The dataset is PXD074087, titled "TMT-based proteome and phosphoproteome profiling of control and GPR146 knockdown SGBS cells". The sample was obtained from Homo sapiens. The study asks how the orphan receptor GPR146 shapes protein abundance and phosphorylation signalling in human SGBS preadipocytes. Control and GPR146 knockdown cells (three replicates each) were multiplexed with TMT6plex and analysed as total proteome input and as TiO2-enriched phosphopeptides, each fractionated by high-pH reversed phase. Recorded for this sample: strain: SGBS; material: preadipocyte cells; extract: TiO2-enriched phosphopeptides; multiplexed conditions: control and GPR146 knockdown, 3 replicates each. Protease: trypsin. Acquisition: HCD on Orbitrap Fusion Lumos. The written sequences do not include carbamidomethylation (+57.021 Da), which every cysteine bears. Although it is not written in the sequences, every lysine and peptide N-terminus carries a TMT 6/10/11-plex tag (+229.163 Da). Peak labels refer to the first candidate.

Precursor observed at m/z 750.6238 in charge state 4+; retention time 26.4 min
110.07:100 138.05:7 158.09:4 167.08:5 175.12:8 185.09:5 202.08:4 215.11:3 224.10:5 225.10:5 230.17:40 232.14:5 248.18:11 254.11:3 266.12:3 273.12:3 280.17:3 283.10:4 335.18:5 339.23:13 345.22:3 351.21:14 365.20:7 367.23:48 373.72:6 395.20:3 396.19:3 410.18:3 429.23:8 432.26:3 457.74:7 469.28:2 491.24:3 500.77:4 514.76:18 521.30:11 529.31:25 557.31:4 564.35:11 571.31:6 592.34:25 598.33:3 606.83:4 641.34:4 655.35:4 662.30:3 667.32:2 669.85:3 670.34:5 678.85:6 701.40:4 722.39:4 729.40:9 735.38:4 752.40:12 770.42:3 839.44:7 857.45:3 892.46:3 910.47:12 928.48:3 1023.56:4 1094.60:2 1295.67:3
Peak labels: {"110.07": "imm(H)", "158.09": "y1-NH3", "167.08": "internal SP-H2O", "175.12": "y1", "185.09": "internal SP", "202.08": "internal SN", "215.11": "y2-NH3", "225.10": "internal HS", "230.17": "whole tag", "232.14": "y2", "266.12": "internal HQ", "273.12": "internal SNA", "339.23": "a1", "345.22": "y3", "365.20": "b5 2+", "367.23": "b1", "395.20": "internal SGLH", "410.18": "internal HSNA", "429.23": "b6 2+", "432.26": "y4", "457.74": "b7 2+", "491.24": "internal PGAHQ", "514.76": "b8 2+", "521.30": "b3", "529.31": "y5", "564.35": "a4", "571.31": "b9 2+", "592.34": "b4", "598.33": "y6-H3PO4", "606.83": "b10 2+", "641.34": "b11-H2O 2+", "655.35": "y7-H3PO4", "669.85": "b12-H2O 2+", "670.34": "b12-NH3 2+", "678.85": "b12 2+", "701.40": "a5", "729.40": "b5", "752.40": "y8-H3PO4", "910.47": "y10-H3PO4", "1023.56": "y11-H3PO4", "1094.60": "y12-H3PO4", "1295.67": "y14-H3PO4"}
Rank 1: HPGAHQGNLASGLHSNAIASPGS[Phospho]PSLGR (80%); alternatively HPGAHQGNLASGLHSNAIAS[Phospho]PGSPSLGR (15%)
Too few site-determining ions to place the modification firmly.
Protein: Tensin-1 (TNS1, Q9HBL0) | Residues: 1379-1406 | Species: Homo sapiens | Neutral mass: 2998.466 Da